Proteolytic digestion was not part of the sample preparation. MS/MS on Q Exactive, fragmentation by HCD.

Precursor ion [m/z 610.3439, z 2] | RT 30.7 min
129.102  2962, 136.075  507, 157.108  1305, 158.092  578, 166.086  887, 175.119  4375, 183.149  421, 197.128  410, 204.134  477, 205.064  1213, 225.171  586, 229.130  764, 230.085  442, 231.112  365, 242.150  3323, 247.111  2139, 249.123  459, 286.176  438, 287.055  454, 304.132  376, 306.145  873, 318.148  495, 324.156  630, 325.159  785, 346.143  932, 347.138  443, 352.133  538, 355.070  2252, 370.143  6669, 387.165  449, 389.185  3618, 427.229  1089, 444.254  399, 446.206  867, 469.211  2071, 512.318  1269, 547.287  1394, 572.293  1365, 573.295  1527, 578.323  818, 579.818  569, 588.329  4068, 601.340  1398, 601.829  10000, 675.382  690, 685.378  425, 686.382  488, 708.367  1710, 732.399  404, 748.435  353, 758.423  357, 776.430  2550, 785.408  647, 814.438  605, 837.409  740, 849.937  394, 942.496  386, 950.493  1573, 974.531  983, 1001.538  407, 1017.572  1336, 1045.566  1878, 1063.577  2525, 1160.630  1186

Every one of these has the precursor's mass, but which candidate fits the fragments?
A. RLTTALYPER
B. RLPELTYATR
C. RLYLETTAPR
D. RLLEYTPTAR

D; RLLEYTPTAR.

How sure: 99%
Peak identities:
- imm Y, 136.075
- y_1-H2O, 157.108
- y_1-NH3, 158.092
- y_1, 175.119
- y_2-NH3, 229.130
- y_4-NH3, 427.229
- y_4, 444.254
- b_4, 512.318
- prec-H2O^2+, 601.340
- prec-NH3^2+, 601.829
- b_5, 675.382
- y_6, 708.367
- a_6, 748.435
- b_6-H2O, 758.423
- b_6, 776.430
- y_7, 837.409
- y_8, 950.493
- b_8, 974.531
- a_9, 1017.572
- b_9, 1045.566
- y_9, 1063.577